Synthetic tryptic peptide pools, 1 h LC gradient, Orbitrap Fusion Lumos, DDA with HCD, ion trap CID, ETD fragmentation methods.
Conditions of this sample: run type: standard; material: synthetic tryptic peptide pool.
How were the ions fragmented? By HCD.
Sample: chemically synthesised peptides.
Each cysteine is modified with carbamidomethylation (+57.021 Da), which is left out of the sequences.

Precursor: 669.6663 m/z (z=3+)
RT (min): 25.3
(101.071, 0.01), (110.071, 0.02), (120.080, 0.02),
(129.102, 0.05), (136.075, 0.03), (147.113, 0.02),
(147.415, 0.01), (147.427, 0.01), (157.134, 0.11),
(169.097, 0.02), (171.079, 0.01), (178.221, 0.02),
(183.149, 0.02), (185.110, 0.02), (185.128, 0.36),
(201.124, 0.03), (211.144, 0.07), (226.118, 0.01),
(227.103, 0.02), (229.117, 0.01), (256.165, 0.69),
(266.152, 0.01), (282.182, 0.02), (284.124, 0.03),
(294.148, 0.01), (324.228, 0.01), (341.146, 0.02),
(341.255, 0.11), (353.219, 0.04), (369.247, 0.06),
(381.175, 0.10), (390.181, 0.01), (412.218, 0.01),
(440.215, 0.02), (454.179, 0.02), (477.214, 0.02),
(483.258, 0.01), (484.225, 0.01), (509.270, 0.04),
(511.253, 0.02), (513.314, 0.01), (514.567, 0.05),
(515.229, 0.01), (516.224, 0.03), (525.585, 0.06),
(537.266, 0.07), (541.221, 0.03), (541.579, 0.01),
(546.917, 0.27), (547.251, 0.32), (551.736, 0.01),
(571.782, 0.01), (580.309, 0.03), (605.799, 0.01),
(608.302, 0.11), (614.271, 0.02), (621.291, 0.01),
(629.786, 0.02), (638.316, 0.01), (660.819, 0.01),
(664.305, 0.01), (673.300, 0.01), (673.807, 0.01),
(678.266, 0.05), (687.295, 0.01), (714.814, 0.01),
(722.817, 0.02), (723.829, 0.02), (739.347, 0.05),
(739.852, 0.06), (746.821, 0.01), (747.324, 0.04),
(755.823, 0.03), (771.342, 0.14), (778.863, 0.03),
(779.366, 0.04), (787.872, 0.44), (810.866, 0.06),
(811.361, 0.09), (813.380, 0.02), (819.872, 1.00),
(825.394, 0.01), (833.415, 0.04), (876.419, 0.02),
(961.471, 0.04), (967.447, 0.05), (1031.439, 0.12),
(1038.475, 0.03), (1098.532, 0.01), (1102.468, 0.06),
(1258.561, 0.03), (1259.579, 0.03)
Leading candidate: IAALPPADGVAPQQHSCM(+15.99)K
Estimated confidence: high, 99%
Also possible: none close
Mass error: +2.8 ppm; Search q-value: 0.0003
Peak annotations:
147.113,y1+ +K
294.148,y2+ +M(+15.99)
454.179,y3+ +C
678.266,y5+ +HS
1031.439,y8+ +PQQ
516.224,y8++
1102.468,y9+ +A
551.736,y9++
1258.561,y11+ +GV
629.786,y11++
687.295,y12++ +D
722.817,y13++ +A
771.342,y14++ +P
819.872,y15++ +P
876.419,y16++ +L
185.128,b2+ +IA
256.165,b3+ +A
369.247,b4+ +L
129.102,y1-H2O+
390.181,y3-CH4SO+
477.214,y4-CH4SO+
614.271,y5-CH4SO+
967.447,y8-CH4SO+
484.225,y8-CH4SO++
1038.475,y9-CH4SO+
739.347,y14-CH4SO++
787.872,y15-CH4SO++
810.866,y15-H2O++
811.361,y15-NH3++
157.134,a2+
341.255,a4+
169.097,internal PA
183.149,internal LP-CO
211.144,internal LP
226.118,internal PQ
266.152,internal PPA
282.182,internal ALP
284.124,internal PAD
341.146,internal PADG
353.219,internal AALP
381.175,internal PPAD
440.215,internal PADGV
511.253,internal PADGVA
537.266,internal PPADGV
101.071,imm(Q)
110.071,imm(H)
739.852,y14-CH4SO++ isotope
1259.579,y11+ isotope